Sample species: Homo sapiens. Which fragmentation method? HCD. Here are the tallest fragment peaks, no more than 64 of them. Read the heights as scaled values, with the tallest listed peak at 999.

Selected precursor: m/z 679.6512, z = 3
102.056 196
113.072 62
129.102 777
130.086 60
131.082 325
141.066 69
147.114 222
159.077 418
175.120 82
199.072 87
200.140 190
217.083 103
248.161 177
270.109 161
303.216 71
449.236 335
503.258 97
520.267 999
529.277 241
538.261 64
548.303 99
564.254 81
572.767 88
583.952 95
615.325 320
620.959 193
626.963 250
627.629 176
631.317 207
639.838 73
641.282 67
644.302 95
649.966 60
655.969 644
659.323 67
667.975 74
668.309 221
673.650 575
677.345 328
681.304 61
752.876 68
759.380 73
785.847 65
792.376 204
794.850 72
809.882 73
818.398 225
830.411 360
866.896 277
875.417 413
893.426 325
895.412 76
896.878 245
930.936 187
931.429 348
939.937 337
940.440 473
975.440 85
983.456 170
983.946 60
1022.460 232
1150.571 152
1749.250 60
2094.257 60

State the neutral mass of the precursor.
From (m/z − 1.00728) × 3 we get 2035.932 Da.

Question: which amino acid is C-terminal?
Lysine, i.e. K.

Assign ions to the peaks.
| m/z | ion |
|---|---|
| 102.056 | E immonium |
| 129.102 | y1-H2O |
| 130.086 | y1-NH3 |
| 131.082 | a2 |
| 141.066 | b2-H2O |
| 147.114 | y1 |
| 159.077 | b2 |
| 199.072 | internal SE-H2O |
| 217.083 | internal SE |
| 248.161 | y2 |
| 270.109 | b3-H2O |
| 449.236 | y4 |
| 548.303 | y5 |
| 564.254 | b10-NH3^2+ |
| 572.767 | b10^2+ |
| 583.952 | y15^3+ |
| 626.963 | y16^3+ |
| 631.317 | y11-NH3^2+ |
| 639.838 | y11^2+ |
| 655.969 | y17^3+ |
| 673.650 | parent-H2O^3+ |
| 677.345 | y6 |
| 785.847 | b14-H2O^2+ |
| 792.376 | y7 |
| 794.850 | b14^2+ |
| 809.882 | y14-NH3^2+ |
| 818.398 | y14^2+ |
| 866.896 | y15-NH3^2+ |
| 875.417 | y15^2+ |
| 893.426 | y8 |
| 895.412 | b16^2+ |
| 930.936 | y16-H2O^2+ |
| 931.429 | y16-NH3^2+ |
| 939.937 | y16^2+ |
| 940.440 | y16^2+ isotope |
| 983.456 | y17^2+ |
| 1022.460 | y9 |
| 1150.571 | y10 |

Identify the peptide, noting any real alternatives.
ASENNENKKETDEVSNTK
Chance of being right: 0.99